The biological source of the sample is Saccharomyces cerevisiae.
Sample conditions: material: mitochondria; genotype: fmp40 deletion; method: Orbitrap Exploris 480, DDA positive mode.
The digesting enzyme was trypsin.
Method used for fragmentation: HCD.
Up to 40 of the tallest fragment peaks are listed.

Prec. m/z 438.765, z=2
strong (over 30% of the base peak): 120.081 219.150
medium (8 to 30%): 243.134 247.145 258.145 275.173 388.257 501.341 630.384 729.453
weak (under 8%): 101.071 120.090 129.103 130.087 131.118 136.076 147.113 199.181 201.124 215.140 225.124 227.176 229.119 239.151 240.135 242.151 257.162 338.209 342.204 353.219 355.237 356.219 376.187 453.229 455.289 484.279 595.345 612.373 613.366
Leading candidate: FVELLQK
Match probability: 99%
Formula: C42H69N9O11 | Bond coverage: 6 of 6 | Protein: Small ribosomal subunit protein mS29 (RSM23, Q01163) | Protein positions: 377-383 | Species: Saccharomyces cerevisiae | Observed mass: 875.515 Da | Residues whose order the peaks leave open: none
Marked peaks:
- immonium Q, 101.071
- immonium F, 120.081
- y1-18, 129.103
- y1-17, 130.087
- y1, 147.113
- internal LL-28, 199.181
- internal VE-28, 201.124
- internal EL-28, 215.140
- a2, 219.150
- internal EL-18, 225.124
- internal LL, 227.176
- internal VE, 229.119
- internal LQ, 242.151
- internal EL, 243.134
- b2, 247.145
- y2-18, 257.162
- y2-17, 258.145
- y2, 275.173
- internal ELL-18, 338.209
- internal VEL, 342.204
- internal LLQ, 355.237
- internal ELL, 356.219
- b3, 376.187
- y3, 388.257
- internal VELL, 455.289
- internal ELLQ, 484.279
- y4, 501.341
- y5-18, 612.373
- y5, 630.384
- y6, 729.453